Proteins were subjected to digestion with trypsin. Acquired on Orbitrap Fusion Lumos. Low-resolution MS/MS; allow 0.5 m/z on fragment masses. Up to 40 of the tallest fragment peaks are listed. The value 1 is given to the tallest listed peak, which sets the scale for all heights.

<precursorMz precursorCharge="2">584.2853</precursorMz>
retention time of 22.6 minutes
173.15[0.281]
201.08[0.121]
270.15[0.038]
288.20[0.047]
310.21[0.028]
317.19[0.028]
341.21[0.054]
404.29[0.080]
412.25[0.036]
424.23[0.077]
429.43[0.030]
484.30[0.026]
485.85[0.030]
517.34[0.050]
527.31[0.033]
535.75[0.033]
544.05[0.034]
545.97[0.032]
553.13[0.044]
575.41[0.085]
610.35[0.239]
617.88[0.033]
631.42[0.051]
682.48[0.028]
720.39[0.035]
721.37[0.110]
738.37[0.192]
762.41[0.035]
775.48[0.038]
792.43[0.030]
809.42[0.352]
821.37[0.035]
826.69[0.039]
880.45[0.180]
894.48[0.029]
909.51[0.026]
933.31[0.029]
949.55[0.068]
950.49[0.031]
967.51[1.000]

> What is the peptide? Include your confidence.
SISAAQGENYK
ID confidence: near certain, 99%
Other possibilities: none close

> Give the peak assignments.
y9 (967.51), y7 (809.42), a2 (173.15), y5 (610.35), y6 (738.37), y8 (880.45), b2 (201.08), y6-NH3 (721.37), precursor-H2O++ (575.41), y3 (424.23), y9-H2O (949.55), b4-H2O (341.21), b3 (288.20), b3-H2O (270.15), b5-H2O (412.25), y6-H2O (720.39), y7-NH3 (792.43), y2 (310.21), y9++ (484.30)

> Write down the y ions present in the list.
y2, y3, y5, y6, y7, y8 and y9.

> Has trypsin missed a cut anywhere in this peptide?
The peptide contains none.